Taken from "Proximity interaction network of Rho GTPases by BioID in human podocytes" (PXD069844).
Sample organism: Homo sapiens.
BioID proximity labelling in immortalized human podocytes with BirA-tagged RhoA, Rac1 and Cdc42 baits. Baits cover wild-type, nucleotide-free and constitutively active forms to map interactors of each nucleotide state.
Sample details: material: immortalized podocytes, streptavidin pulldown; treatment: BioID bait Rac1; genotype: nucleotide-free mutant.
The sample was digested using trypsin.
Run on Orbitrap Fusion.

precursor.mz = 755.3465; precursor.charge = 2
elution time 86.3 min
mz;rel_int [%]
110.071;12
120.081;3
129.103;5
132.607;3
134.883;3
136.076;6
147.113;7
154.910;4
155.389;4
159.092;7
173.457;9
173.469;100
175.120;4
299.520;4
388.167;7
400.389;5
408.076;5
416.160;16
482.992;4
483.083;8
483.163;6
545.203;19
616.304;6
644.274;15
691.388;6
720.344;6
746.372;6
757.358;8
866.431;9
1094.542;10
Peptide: (fo)-YSHEVLSEENFK
Confidence: leaning
Close rivals: YS(fo)HEVLSEENFK (doubtful)
Localization is not certain.
Protein match: Zinc finger CCCH-type antiviral protein 1 (ZC3HAV1, Q7Z2W4)
Peak labels for the leading candidate:
| m/z | ion |
|---|---|
| 110.071 | immonium H |
| 120.081 | immonium F |
| 129.103 | y1-H2O+ |
| 136.076 | immonium Y |
| 147.113 | y1+ |
| 388.167 | a3+ |
| 416.160 | b3+ |
| 545.203 | b4+ |
| 616.304 | y10++ |
| 644.274 | b5+ |
| 757.358 | b6+ |
| 866.431 | y7+ |
| 1094.542 | y9+ |